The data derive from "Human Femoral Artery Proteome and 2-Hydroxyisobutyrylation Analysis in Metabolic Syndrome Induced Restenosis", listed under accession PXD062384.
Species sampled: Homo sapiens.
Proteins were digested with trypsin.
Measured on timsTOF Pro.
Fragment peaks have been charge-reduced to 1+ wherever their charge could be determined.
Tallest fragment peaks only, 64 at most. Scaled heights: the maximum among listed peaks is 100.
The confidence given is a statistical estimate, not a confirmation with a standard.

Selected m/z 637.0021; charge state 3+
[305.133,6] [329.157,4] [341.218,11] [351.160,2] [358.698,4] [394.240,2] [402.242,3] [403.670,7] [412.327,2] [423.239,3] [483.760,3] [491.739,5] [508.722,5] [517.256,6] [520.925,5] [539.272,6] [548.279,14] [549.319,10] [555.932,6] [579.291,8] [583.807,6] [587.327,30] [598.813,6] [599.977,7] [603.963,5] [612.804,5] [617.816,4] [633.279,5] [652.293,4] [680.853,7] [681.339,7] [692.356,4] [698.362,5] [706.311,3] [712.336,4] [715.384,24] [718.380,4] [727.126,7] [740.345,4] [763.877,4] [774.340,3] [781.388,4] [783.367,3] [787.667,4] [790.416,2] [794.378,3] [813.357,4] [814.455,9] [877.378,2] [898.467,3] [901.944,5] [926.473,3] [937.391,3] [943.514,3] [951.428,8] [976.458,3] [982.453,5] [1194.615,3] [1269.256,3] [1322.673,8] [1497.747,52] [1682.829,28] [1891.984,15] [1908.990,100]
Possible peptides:
1) LLNAHSSKDEVQNAVQR - 99%
PTMs: none
Monoisotopic mass: 1907.9813 Da
Precursor error: +1.6 ppm
Backbone bonds with an ion: 10 of 16
Protein: Collagen alpha-3(VI) chain (COL6A3, P12111)
Protein positions: 1285-1301
Precursor neutral mass: 1907.984 Da
Cleavage: one end was not made by the enzyme
Residues whose order the peaks leave open: S6-D9, N13-A14, V15-R17
Peaks accounted for:
402.242 y_3
587.327 y_5
715.384 y_6
814.455 y_7
943.514 y_8
680.853 y_12^2+
1497.747 y_13
1682.829 y_15
898.467 y_16^2+
341.218 b_3
549.319 b_5
483.760 b_9^2+
548.279 b_10^2+
1194.615 b_11
1322.673 b_12
698.362 y_6-NH3
926.473 y_8-NH3
394.240 b_4-H2O
539.272 b_10-H2O^2+
1908.990 parent